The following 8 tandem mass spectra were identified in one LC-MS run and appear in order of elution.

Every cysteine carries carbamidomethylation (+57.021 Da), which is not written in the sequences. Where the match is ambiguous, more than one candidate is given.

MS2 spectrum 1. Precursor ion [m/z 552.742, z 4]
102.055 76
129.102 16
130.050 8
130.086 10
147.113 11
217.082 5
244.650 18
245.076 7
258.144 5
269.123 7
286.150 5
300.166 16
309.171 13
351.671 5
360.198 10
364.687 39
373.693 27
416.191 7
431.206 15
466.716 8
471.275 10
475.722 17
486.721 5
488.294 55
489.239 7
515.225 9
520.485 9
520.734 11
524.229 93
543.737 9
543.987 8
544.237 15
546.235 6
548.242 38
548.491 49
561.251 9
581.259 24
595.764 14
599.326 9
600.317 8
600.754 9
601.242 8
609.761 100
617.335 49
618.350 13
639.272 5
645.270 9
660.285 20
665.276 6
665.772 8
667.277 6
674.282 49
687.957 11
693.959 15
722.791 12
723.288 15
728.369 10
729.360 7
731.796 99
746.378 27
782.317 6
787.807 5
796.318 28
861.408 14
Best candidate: ERMERETN[Deamidated]GNEDEEGRQK [90%]
Elemental formula: C84H138N30O38S | Monoisotopic mass: 2206.9509 Da | Order not fixed by the main ion series: M3-E4, G9-N10, G15-R16
Annotated peaks: 102.055 [a1]; 129.102 [y1-H2O]; 130.086 [y1-NH3]; 147.113 [y1]; 217.082 [int. TN[Deamidated]]; 244.650 [y4++]; 245.076 [int. ED]; 258.144 [y2-NH3]; 269.123 [b2-NH3]; 286.150 [b2]; 300.166 [y5-H2O++]; 309.171 [y5++]; 351.671 [b5++]; 364.687 [y6-H2O++]; 373.693 [y6++]; 416.191 [b6++]; 431.206 [y7++]; 466.716 [b7++]; 486.721 [y8-H2O++]; 488.294 [y4]; 515.225 [b8-H2O++]; 520.485 [y17++++]; 520.734 [y17++++ isotope]; 524.229 [b8++]; 543.737 [b9-H2O++]; 546.235 [b4]; 548.242 [p-H2O++++]; 548.491 [p-NH3++++]; 581.259 [y10++]; 599.326 [y5-H2O]; 600.754 [b10-H2O++]; 601.242 [b10-NH3++]; 609.761 [b10++]; 617.335 [y5]; 645.270 [b16+++]; 665.276 [b11-H2O++]; 665.772 [b11-NH3++]; 674.282 [b11++]; 687.957 [b17+++]; 722.791 [b12-H2O++]; 723.288 [b12-NH3++]; 728.369 [y6-H2O]; 731.796 [b12++]; 746.378 [y6]; 787.807 [b13-NH3++]; 796.318 [b13++]; 861.408 [y7]

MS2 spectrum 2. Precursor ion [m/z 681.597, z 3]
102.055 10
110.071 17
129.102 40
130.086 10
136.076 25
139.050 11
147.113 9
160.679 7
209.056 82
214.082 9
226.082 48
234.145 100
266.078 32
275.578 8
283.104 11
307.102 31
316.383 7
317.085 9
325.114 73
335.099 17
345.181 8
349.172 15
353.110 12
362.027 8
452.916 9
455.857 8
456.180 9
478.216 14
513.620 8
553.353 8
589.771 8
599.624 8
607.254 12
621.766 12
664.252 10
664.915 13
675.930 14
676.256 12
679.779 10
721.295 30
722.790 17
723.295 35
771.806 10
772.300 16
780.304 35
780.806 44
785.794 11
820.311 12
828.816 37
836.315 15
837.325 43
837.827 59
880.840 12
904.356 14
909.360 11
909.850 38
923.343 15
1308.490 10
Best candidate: [Gln->pyro-Glu]-QNGSNDSDRYSDNEEDSK [99%]
Elemental formula: C78H115N25O40 | Monoisotopic mass: 2041.7733 Da | Order not fixed by the main ion series: Q1-N2, S7-D8, R9-Y10
Annotated peaks: 102.055 [imm(E)]; 129.102 [y1-H2O]; 130.086 [y1-NH3]; 136.076 [imm(Y)]; 147.113 [y1]; 209.056 [b2-NH3]; 226.082 [b2]; 234.145 [y2]; 266.078 [b3-NH3]; 283.104 [b3]; 349.172 [y3]; 353.110 [b4-NH3]; 478.216 [y4]; 607.254 [y5]; 621.766 [y10++]; 675.930 [p-NH3+++]; 721.295 [y6]; 722.790 [y12++]; 771.806 [y13-NH3++]; 780.304 [y13++]; 780.806 [y13++ isotope]; 828.816 [y14-NH3++]; 836.315 [y7]; 837.325 [y14++]; 837.827 [y14++ isotope]; 880.840 [y15++]; 909.360 [y16++]; 923.343 [y8]

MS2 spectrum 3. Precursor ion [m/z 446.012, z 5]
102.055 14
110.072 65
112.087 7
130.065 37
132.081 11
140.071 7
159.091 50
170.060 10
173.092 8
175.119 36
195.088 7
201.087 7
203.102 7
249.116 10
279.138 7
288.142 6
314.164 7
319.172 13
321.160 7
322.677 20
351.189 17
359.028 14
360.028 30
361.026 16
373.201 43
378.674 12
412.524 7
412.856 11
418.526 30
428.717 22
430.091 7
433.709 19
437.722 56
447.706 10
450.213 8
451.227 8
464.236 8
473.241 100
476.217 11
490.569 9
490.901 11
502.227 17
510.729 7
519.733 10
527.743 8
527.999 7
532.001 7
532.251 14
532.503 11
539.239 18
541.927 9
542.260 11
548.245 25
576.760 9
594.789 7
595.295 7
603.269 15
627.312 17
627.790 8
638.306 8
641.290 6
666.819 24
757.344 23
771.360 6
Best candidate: TERDTPGHGSGWAETPRTDR [99%]
Elemental formula: C91H140N32O34 | Monoisotopic mass: 2225.0210 Da | Order not fixed by the main ion series: T1-D4, P6-G7, P16-D19
Annotated peaks: 102.055 [imm(E)]; 110.072 [imm(H)]; 112.087 [imm(R-NH3)]; 159.091 [imm(W)]; 173.092 [int. AE-CO]; 175.119 [y1]; 195.088 [int. GH]; 201.087 [int. AE]; 203.102 [a2]; 314.164 [y5-NH3++]; 322.677 [y5++]; 373.201 [y6++]; 428.717 [y7-H2O++]; 437.722 [y7++]; 447.706 [b8++]; 464.236 [y8-H2O++]; 473.241 [y8++]; 476.217 [b9++]; 490.569 [y13+++]; 490.901 [y13+++ isotope]; 502.227 [b4]; 510.729 [b10-H2O++]; 519.733 [b10++]; 539.239 [b11-H2O++]; 541.927 [y15+++]; 542.260 [y15+++ isotope]; 548.245 [b11++]; 594.789 [y10++]; 595.295 [y10++ isotope]; 603.269 [b5]; 638.306 [y11++]; 641.290 [b12++]; 666.819 [y12++]; 757.344 [b7]

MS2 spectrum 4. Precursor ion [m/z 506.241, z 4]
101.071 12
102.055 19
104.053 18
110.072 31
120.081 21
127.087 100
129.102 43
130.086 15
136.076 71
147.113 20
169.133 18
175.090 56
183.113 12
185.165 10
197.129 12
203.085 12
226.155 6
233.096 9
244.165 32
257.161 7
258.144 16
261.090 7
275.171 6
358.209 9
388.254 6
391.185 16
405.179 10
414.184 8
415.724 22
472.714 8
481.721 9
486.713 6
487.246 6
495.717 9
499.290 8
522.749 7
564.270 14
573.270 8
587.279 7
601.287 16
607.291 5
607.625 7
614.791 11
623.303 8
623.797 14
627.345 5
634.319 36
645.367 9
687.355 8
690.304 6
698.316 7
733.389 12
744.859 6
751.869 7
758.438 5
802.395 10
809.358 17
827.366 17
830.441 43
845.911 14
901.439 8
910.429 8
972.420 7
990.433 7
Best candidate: AMESTESRHYPVFENPK [99%]
Elemental formula: C88H132N24O29S | Monoisotopic mass: 2020.9313 Da | Order not fixed by the main ion series: A1-M2, S7-Y10
Annotated peaks: 102.055 [imm(E)]; 104.053 [imm(M)]; 110.072 [imm(H)]; 120.081 [imm(F)]; 129.102 [y1-H2O]; 130.086 [y1-NH3]; 136.076 [imm(Y)]; 147.113 [y1]; 169.133 [int. PV-CO]; 175.090 [a2]; 197.129 [int. PV]; 203.085 [b2]; 226.155 [y2-H2O]; 233.096 [int. ME-CO]; 244.165 [y2]; 261.090 [int. ME]; 358.209 [y3]; 415.724 [y7++]; 487.246 [y4]; 587.279 [int. PVFEN]; 607.291 [y15+++]; 607.625 [y15+++ isotope]; 634.319 [y5]; 687.355 [y11++]; 733.389 [y6]; 751.869 [y12++]; 802.395 [y13++]; 830.441 [y7]; 845.911 [y14++]; 910.429 [y15++]

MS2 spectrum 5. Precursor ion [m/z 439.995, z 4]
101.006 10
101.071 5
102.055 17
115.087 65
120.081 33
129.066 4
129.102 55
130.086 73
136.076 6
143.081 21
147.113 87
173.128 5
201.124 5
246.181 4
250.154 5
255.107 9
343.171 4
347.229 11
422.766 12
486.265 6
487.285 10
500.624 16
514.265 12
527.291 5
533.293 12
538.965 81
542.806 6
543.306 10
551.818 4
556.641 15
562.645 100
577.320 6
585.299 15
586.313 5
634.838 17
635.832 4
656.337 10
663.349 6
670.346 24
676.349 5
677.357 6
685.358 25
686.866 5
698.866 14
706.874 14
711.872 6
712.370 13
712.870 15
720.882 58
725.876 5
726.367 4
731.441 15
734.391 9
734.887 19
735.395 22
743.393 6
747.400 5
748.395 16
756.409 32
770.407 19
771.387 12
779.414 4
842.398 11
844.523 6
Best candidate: AADRLEQELLRDTVK [99%]
Elemental formula: C74H129N23O26 | Monoisotopic mass: 1755.9479 Da | Order not fixed by the main ion series: R4-L5, L10-D12
Annotated peaks: 101.071 [imm(Q)]; 102.055 [imm(E)]; 115.087 [a2]; 129.102 [y1-H2O]; 130.086 [y1-NH3]; 143.081 [b2]; 147.113 [y1]; 173.128 [int. TV-CO]; 201.124 [int. TV]; 246.181 [y2]; 343.171 [int. ADR]; 347.229 [y3]; 422.766 [y7++]; 486.265 [int. LRDT]; 487.285 [y8++]; 500.624 [y12+++]; 514.265 [int. DRLE]; 527.291 [b5]; 538.965 [y13+++]; 542.806 [y9-NH3++]; 562.645 [y14+++]; 656.337 [b6]; 731.441 [y6]; 844.523 [y7]

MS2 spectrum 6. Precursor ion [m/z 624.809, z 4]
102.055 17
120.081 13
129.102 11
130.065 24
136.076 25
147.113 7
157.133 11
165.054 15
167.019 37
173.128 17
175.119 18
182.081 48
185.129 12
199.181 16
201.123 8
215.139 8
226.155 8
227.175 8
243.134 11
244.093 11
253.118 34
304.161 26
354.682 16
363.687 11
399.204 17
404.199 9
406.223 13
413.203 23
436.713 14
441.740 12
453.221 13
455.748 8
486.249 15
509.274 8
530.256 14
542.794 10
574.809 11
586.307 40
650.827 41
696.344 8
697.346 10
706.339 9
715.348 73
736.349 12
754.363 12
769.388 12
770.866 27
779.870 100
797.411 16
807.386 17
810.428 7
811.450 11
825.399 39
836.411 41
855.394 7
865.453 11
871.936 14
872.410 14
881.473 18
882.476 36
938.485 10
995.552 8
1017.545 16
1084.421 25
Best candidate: EQRGPWALEEESLVGREPEER [99%]
Elemental formula: C106H166N32O38 | Monoisotopic mass: 2495.2041 Da | Order not fixed by the main ion series: E1-W6, G15-E17, P18-E19
Annotated peaks: 102.055 [a1]; 157.133 [int. AL-CO]; 173.128 [int. SL-CO]; 175.119 [y1]; 185.129 [int. AL]; 201.123 [int. SL]; 215.139 [int. LE-CO]; 243.134 [int. LE]; 304.161 [y2]; 404.199 [b7-H2O++]; 413.203 [b7++]; 436.713 [y7++]; 453.221 [b4-H2O]; 486.249 [y8++]; 530.256 [y4]; 542.794 [y9++]; 586.307 [y10++]; 650.827 [y11++]; 706.339 [y12-H2O++]; 715.348 [y12++]; 736.349 [b6-H2O]; 754.363 [b6]; 770.866 [y13-H2O++]; 779.870 [y13++]; 807.386 [b7-H2O]; 825.399 [b7]; 836.411 [y14++]; 855.394 [y7-NH3]; 871.936 [y15++]; 938.485 [b8]

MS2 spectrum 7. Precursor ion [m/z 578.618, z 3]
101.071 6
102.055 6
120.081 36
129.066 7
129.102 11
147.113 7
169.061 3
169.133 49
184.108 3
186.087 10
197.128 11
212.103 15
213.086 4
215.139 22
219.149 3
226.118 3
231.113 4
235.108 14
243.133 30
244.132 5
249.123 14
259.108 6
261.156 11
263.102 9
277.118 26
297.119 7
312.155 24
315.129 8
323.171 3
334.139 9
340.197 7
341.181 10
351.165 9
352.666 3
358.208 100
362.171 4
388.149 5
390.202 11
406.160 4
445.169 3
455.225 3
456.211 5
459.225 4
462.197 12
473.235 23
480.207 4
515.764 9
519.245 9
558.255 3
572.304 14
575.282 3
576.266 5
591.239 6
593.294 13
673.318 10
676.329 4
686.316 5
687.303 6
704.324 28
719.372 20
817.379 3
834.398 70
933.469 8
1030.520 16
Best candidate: IEFEGQPVDFVDPNK [99%]
Elemental formula: C79H116N18O26 | Monoisotopic mass: 1732.8308 Da | Order not fixed by the main ion series: I1-E2
Annotated peaks: 101.071 [imm(Q)]; 102.055 [imm(E)]; 120.081 [imm(F)]; 129.102 [y1-H2O]; 147.113 [y1]; 169.133 [int. PV-CO]; 184.108 [int. PN-CO]; 186.087 [int. GQ]; 197.128 [int. PV]; 212.103 [int. PN]; 213.086 [int. DP]; 215.139 [a2]; 226.118 [int. QP]; 235.108 [int. DF-CO]; 243.133 [b2]; 244.132 [y2-NH3]; 249.123 [int. EF-CO]; 259.108 [int. EF-H2O]; 261.156 [y2]; 263.102 [int. DF]; 277.118 [int. EF]; 297.119 [int. EGQ-H2O]; 312.155 [int. PVD]; 315.129 [int. EGQ]; 334.139 [int. FEG]; 340.197 [y3-H2O]; 341.181 [y3-NH3]; 358.208 [y3]; 362.171 [int. VDF]; 388.149 [int. EFE-H2O]; 390.202 [b3]; 406.160 [int. EFE]; 455.225 [y4-H2O]; 456.211 [y4-NH3]; 459.225 [int. PVDF]; 462.197 [int. FEGQ]; 473.235 [y4]; 515.764 [y9++]; 519.245 [b4]; 558.255 [b5-H2O]; 572.304 [y5]; 576.266 [b5]; 673.318 [int. PVDFVD]; 676.329 [a6]; 686.316 [b6-H2O]; 687.303 [b6-NH3]; 704.324 [b6]; 719.372 [y6]; 817.379 [y7-NH3]; 834.398 [y7]; 933.469 [y8]; 1030.520 [y9]

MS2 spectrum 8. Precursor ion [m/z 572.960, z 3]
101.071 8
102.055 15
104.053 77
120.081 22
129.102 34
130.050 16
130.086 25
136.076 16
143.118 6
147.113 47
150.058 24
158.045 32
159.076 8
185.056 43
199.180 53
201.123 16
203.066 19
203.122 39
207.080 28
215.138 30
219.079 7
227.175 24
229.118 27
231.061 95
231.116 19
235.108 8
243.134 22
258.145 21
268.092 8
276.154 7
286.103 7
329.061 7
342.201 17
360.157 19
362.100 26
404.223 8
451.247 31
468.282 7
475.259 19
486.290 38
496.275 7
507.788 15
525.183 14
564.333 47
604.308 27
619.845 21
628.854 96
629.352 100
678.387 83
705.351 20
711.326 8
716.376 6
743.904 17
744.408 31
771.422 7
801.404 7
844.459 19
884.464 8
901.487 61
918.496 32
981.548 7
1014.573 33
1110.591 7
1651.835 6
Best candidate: N[Deamidated]DMVELLGPRPFAEK [99%]
Elemental formula: C76H121N19O24S | Monoisotopic mass: 1715.8553 Da | Order not fixed by the main ion series: N1-D2, P9-A13
Annotated peaks: 102.055 [imm(E)]; 104.053 [imm(M)]; 120.081 [imm(F)]; 129.102 [y1-H2O]; 130.086 [y1-NH3]; 147.113 [y1]; 199.180 [int. LL-CO]; 201.123 [int. VE-CO]; 203.066 [a2]; 203.122 [int. MV-CO]; 215.138 [int. EL-CO]; 227.175 [int. LL]; 229.118 [int. VE]; 231.061 [b2]; 231.116 [int. MV]; 243.134 [int. EL]; 258.145 [y2-H2O]; 276.154 [y2]; 342.201 [int. VEL]; 360.157 [int. MVE]; 362.100 [b3]; 451.247 [y8++]; 496.275 [y13+++]; 507.788 [y9++]; 564.333 [y10++]; 619.845 [y11-H2O++]; 628.854 [y11++]; 629.352 [y11++ isotope]; 678.387 [y12++]; 743.904 [y13++]; 844.459 [y7]; 884.464 [y8-NH3]; 901.487 [y8]; 1014.573 [y9]

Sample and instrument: Origin (species): Homo sapiens. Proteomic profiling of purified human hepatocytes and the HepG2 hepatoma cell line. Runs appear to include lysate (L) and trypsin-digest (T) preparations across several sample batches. The sample: method: Q Exactive, LC-MS/MS. The proteins were cleaved with trypsin. The technique used to fragment the peptides was HCD.